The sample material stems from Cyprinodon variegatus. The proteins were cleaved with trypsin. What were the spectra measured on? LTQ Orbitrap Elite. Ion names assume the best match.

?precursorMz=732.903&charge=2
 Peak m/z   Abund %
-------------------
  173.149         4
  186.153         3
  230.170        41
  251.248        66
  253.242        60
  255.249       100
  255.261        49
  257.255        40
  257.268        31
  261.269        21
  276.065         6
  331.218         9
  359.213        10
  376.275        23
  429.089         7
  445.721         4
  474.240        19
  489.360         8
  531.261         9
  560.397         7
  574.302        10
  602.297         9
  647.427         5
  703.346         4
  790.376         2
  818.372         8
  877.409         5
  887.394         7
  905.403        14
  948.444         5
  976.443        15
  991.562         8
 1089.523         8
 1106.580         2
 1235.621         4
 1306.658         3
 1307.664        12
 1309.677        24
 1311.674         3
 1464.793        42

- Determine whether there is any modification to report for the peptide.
  Yes. Modification(s): a TMT 6/10/11-plex tag on the N-terminus and a TMT 6/10/11-plex tag on K9.

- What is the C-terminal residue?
  K = lysine.

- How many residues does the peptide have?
  9 amino acid residues.

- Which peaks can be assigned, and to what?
  y1 +K(+229.16) (376.275) | y2 +I (489.360) | y3 +A (560.397) | y4 +S (647.427) | y8 (1106.580) | b1 +(+229.16)-E (359.213) | b3 +NE (602.297) | b5 +ES (818.372) | b6 +S (905.403) | b7 +A (976.443) | b8 +I (1089.523) | b6-18 (887.394) | a1 (331.218) | a3 (574.302) | a5 (790.376) | a6 (877.409) | a7 (948.444) | precursor (1464.793) | tag ion (230.170)

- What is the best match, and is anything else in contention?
  (+229.16)-ENEESSAIK(+229.16)
How sure: 0.99
Alternative assignments: none

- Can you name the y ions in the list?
  y1, y2, y3, y4 and y8.